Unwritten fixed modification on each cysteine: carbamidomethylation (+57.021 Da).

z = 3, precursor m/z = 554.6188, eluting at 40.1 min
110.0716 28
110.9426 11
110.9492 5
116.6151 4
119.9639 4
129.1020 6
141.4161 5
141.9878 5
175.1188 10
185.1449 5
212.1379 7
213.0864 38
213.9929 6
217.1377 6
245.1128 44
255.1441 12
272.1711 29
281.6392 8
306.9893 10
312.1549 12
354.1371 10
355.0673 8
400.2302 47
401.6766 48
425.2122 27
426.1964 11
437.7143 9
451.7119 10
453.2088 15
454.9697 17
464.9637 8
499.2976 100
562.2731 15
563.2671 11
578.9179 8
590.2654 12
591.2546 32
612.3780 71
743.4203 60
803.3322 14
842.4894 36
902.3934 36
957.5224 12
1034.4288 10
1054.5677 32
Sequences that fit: {"QENVHPDVMLVQPR": "99%"}
Mods: none; Calculated monoisotopic mass: 1660.8355 Da; Intensity explained: 72%; Bond coverage: 9 of 13
What each peak is: {"499.2976": "y4", "612.3780": "y5", "743.4203": "y6", "401.6766": "b7-H2O++", "400.2302": "y3", "213.0864": "PD internal", "902.3934": "b8-NH3", "842.4894": "y7", "1054.5677": "y9", "591.2546": "b5-NH3", "272.1711": "y2", "110.0716": "H immonium", "453.2088": "b4-H2O", "803.3322": "b7-NH3", "255.1441": "y2-NH3", "590.2654": "b5-H2O", "957.5224": "y8", "312.1549": "PDV internal", "354.1371": "b3-H2O", "175.1188": "y1"}

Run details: Species: Homo sapiens. These are HCD spectra.